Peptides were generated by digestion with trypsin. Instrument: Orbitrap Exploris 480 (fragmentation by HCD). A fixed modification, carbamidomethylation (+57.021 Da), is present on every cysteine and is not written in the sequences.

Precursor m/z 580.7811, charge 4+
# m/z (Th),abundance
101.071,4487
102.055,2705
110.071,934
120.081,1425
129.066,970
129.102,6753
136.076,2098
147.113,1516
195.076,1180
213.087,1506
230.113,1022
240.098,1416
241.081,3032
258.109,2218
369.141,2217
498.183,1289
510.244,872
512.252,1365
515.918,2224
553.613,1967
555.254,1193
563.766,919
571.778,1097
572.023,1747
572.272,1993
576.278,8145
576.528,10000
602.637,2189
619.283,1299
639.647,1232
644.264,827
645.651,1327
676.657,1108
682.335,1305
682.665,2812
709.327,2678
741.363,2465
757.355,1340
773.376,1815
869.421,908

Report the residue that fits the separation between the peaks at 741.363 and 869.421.
Subtraction gives 128.058, which matches the residue mass of glutamine (Q) (128.059).

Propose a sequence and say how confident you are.
QEQEFLKYQQEQGGHQSQK, 99%

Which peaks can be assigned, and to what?
y1 +K	147.113
y7	741.363
y8 +Q	869.421
y10 2+ +QE	563.766
y12 2+ +YQ	709.327
y13 2+ +K	773.376
y13 3+	515.918
y14 3+ +L	553.613
y15 3+ +F	602.637
y16 3+ +E	645.651
b2 +QE	258.109
y1-H2O	129.102
y10-NH3 2+	555.254
y11-NH3 2+	619.283
b2-H2O	240.098
b2-NH3	241.081
b3-NH3	369.141
b4-NH3	498.183
b5-H2O	644.264
b6-H2O	757.355
a1	101.071
a2	230.113
p-H2O 4+	576.278
p-NH3 4+	576.528
immonium E	102.055
immonium H	110.071
immonium F	120.081
immonium Y	136.076

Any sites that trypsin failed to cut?
missed=1; after K7.